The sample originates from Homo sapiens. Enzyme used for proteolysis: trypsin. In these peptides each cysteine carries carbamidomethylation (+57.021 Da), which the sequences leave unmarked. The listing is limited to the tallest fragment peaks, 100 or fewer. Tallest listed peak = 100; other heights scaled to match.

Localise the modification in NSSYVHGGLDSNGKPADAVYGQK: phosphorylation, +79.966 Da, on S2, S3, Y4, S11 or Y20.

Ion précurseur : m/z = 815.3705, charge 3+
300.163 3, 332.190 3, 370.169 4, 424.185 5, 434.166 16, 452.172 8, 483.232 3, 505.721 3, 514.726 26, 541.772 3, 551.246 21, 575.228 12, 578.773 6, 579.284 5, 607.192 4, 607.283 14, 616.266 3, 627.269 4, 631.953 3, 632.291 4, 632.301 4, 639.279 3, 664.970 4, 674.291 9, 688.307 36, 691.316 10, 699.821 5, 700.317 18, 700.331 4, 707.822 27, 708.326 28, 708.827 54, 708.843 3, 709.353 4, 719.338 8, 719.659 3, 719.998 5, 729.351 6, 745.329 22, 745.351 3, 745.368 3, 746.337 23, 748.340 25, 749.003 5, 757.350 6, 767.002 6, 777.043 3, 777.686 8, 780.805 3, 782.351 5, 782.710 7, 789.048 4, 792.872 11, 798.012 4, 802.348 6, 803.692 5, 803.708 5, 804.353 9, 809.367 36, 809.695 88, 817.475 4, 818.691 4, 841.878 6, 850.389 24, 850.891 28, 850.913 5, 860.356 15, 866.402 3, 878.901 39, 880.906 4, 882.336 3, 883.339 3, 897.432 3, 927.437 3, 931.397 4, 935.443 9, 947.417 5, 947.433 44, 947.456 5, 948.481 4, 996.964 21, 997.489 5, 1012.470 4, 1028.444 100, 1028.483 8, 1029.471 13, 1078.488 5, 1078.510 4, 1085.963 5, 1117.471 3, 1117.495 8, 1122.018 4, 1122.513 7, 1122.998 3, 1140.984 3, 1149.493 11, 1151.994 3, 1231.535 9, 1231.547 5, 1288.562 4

Ion(s) y9^2 at 514.726, b14^2 at 708.827 and y9 at 1028.444: match for Y20, no match for S11. The fragment evidence, b14^2 at 708.827, y18^2 at 947.433 and y9 at 1028.444, agrees with Y20 but not with Y4. Putting the modification on Y20 matches b14^2 at 708.827, y18^2 at 947.433 and y9 at 1028.444; putting it on S3 does not. With the modification at Y20, the peptide reads NSSYVHGGLDSNGKPADAVY[Phospho]GQK.

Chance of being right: 0.99
Fragment annotation: 332.190 y3, 424.185 a4, 434.166 b4-H2O, 452.172 b4, 505.721 y9-H2O^2, 514.726 y9^2, 551.246 b5, 575.228 y4, 578.773 y10^2, 607.283 y11^2, 616.266 b12^2, 674.291 y5, 688.307 b6, 699.821 b14-H2O^2, 700.317 b14-NH3^2, 707.822 y13^2, 708.326 y13^2 13C, 708.827 b14^2, 745.329 b7, 748.340 b15-H2O^2, 757.350 b15^2, 782.710 precursor-H3PO4^3, 792.872 b16^2, 802.348 b8, 809.367 precursor-H2O^3, 809.695 precursor-NH3^3, 841.878 b17-NH3^2, 850.389 b17^2, 850.891 b17^2 13C, 860.356 y7, 878.901 y17^2, 897.432 b9-H2O, 931.397 y8, 935.443 b19^2, 947.433 y18^2, 996.964 y19^2, 1028.444 y9, 1078.488 y20^2, 1117.495 b11, 1122.018 y21^2, 1122.513 y21^2 13C, 1140.984 b22-NH3^2, 1149.493 b22^2, 1231.535 b12, 1288.562 b13